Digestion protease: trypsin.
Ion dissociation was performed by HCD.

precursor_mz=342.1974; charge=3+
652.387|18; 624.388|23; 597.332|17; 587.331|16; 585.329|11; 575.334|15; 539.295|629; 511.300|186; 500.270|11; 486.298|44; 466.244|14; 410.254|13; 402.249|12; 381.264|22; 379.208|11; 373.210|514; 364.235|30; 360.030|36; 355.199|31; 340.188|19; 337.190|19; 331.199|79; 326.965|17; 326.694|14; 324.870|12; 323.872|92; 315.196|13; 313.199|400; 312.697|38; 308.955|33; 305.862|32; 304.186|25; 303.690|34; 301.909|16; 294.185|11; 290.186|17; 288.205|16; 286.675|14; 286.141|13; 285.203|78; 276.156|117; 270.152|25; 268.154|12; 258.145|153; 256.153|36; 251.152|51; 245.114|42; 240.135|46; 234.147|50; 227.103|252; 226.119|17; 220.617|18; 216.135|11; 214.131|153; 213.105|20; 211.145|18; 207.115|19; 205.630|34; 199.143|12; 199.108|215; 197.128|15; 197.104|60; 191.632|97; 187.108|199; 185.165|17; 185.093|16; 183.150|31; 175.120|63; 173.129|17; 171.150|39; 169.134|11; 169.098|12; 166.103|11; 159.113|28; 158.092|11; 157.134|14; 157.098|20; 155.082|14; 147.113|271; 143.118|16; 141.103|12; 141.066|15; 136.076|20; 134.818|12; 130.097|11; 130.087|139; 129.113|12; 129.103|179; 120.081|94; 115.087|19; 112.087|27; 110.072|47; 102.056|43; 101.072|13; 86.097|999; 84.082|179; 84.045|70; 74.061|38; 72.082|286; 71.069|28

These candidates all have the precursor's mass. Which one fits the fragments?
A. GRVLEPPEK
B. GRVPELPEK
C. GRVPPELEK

B (GRVPELPEK).

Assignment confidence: almost certain
Explained peaks: 86.097 = imm(L/I); 539.295 = b5+; 373.210 = y3+; 313.199 = b3+; 72.082 = imm(V); 147.113 = y1+; 227.103 = int. PE; 199.108 = int. PE-CO; 187.108 = y3++; 511.300 = a5+; 129.103 = y1-H2O+; 84.082 = imm(K-NH3); 258.145 = y2-H2O+; 214.131 = b2+; 130.087 = y1-NH3+; 276.156 = y2+; 285.203 = a3+; 84.045 = imm(E-H2O); 197.104 = b2-NH3+; 486.298 = y4+; 102.056 = imm(E); 74.061 = y1++; 205.630 = b4++; 355.199 = y3-H2O+; 183.150 = int. LP-CO; 112.087 = imm(R-NH3); 270.152 = b5++; 624.388 = a6+; 340.188 = int. PEL; 652.387 = b6+; 211.145 = int. LP; 597.332 = y5-H2O+; 197.128 = int. VP; 326.694 = b6++; 410.254 = b4+; 129.113 = imm(R); 169.134 = int. VP-CO